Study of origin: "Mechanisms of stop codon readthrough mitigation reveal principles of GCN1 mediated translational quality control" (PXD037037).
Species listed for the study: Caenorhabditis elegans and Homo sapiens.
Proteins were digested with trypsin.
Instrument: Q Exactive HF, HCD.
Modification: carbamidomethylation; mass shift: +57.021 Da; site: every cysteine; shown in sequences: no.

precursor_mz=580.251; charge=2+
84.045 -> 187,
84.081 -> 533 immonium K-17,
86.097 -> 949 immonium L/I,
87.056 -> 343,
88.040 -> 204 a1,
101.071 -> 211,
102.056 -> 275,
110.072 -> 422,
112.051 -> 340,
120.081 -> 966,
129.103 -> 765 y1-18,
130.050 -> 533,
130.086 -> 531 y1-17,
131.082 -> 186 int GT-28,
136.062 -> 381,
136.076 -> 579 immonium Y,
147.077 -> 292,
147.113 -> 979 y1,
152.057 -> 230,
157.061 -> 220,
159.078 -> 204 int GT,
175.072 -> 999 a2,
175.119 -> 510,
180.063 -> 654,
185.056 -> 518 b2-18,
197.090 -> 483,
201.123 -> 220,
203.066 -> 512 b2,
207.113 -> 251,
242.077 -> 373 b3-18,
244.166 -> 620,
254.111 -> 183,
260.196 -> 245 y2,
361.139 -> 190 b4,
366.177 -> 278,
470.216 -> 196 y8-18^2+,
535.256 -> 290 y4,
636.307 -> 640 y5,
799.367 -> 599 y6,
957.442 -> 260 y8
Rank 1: DSGTYTCN[Deamidated]IK (firm, 99%)
PTMs: deamidation on N8
Bond coverage: 6 of 9
Organism: Caenorhabditis elegans
Order not shown by the fragments: D1-S2, G3-T4, C7-N8